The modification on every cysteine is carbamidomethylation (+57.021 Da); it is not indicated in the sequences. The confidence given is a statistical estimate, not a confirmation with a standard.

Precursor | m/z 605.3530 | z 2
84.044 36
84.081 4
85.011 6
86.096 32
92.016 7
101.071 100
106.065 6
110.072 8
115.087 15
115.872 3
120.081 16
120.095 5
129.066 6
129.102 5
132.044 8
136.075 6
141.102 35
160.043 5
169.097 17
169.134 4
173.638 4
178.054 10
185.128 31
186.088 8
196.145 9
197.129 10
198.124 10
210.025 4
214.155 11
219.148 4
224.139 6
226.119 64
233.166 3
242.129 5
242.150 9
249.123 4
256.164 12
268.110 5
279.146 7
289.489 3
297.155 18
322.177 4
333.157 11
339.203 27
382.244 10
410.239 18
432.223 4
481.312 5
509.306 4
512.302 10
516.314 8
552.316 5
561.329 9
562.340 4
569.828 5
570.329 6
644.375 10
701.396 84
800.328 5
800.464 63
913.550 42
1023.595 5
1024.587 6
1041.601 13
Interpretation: APQLVGQFIAR[+10.0083]
Probability correct: 0.99
PTMs: a heavy SILAC label on R11 | Chemical formula: C49[13C]6H90N12[15N]4O14 | Theoretical neutral mass: 1208.6905 Da | Intensity explained: 79% | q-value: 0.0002 | Protein: Programmed cell death protein 4 (PDCD4, Q53EL6) | Position in protein: 257-267 | Species: Homo sapiens | Measured neutral mass: 1208.691 Da
Fragment matches:
84.044 36 imm Q-NH3
84.081 4 unassigned
85.011 6 unassigned
86.096 32 imm L/I
92.016 7 unassigned
101.071 100 imm Q
106.065 6 unassigned
110.072 8 unassigned
115.087 15 unassigned
115.872 3 unassigned
120.081 16 imm F
120.095 5 unassigned
129.066 6 unassigned
129.102 5 unassigned
132.044 8 unassigned
136.075 6 unassigned
141.102 35 a2
160.043 5 unassigned
169.097 17 b2
169.134 4 unassigned
173.638 4 unassigned
178.054 10 unassigned
185.128 31 y1
186.088 8 internal GQ
196.145 9 unassigned
197.129 10 unassigned
198.124 10 internal PQ-CO
210.025 4 unassigned
214.155 11 internal QL-CO
219.148 4 unassigned
224.139 6 unassigned
226.119 64 internal PQ
233.166 3 unassigned
242.129 5 unassigned
242.150 9 internal QL
249.123 4 unassigned
256.164 12 y2
268.110 5 unassigned
279.146 7 b3-H2O
289.489 3 unassigned
297.155 18 b3
322.177 4 unassigned
333.157 11 internal GQF
339.203 27 internal PQL
382.244 10 a4
410.239 18 b4
432.223 4 internal VGQF
481.312 5 a5
509.306 4 b5
512.302 10 unassigned
516.314 8 y4
552.316 5 unassigned
561.329 9 unassigned
562.340 4 unassigned
569.828 5 y10^2
570.329 6 y10^2 isotope
644.375 10 y5
701.396 84 y6
800.328 5 unassigned
800.464 63 y7
913.550 42 y8
1023.595 5 unassigned
1024.587 6 y9-NH3
1041.601 13 y9

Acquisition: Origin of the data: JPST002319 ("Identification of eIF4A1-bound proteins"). The biological source of the sample is Homo sapiens. Sample conditions: strain: HEK293; material: cells; extract: streptavidin pulldown; silac mix: light naive cells vs heavy SBP-tagged eIF4A1-expressing cells. Peptides were produced with trypsin as the protease. Spectra from Q Exactive.